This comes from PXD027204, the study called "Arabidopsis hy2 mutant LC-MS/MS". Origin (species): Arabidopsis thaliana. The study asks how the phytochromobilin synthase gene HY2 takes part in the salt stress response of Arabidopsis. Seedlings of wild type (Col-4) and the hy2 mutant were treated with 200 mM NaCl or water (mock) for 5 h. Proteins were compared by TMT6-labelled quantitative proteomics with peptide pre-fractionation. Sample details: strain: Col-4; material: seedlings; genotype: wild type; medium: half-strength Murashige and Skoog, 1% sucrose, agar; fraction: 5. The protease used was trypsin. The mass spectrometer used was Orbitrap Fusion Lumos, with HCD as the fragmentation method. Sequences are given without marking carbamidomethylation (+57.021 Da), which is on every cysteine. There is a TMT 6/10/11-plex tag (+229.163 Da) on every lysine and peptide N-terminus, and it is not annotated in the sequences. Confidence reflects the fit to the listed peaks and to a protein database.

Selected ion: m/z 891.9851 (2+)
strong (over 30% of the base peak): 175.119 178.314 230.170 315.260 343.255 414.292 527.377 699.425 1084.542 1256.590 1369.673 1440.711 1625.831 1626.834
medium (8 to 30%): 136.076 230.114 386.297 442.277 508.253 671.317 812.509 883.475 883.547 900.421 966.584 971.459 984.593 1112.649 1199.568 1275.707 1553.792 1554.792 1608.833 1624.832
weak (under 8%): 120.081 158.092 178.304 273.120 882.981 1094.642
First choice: LAIGDLATQYFADR - 99%
Modifications: only the fixed ones | Theoretical neutral mass: 1781.9515 Da | Error: +2.3 ppm | Matched intensity: 81% | From protein: T-complex protein 1 subunit eta (CCT7, Q9SF16) | Residues: 296-309
Explained peaks:
| m/z | ion |
|---|---|
| 175.12 | y1 +R |
| 508.25 | y4 +FAD |
| 671.32 | y5 +Y |
| 900.42 | y7 +TQ |
| 971.46 | y8 +A |
| 1084.54 | y9 +L |
| 1199.57 | y10 +D |
| 1256.59 | y11 +G |
| 1369.67 | y12 +I |
| 1440.71 | y13 +A |
| 343.26 | b1 +L |
| 414.29 | b2 +A |
| 527.38 | b3 +I |
| 699.43 | b5 +GD |
| 812.51 | b6 +L |
| 883.55 | b7 +A |
| 984.59 | b8 +T |
| 1112.65 | b9 +Q |
| 1275.71 | b10 +Y |
| 158.09 | y1-NH3 |
| 273.12 | y2-NH3 |
| 966.58 | b8-H2O |
| 1094.64 | b9-H2O |
| 315.26 | a1 |
| 386.30 | a2 |
| 882.98 | parent-H2O^2+ |
| 883.48 | parent-NH3^2+ |
| 230.11 | internal TQ |
| 120.08 | imm F |
| 136.08 | imm Y |
| 230.17 | cleaved tag |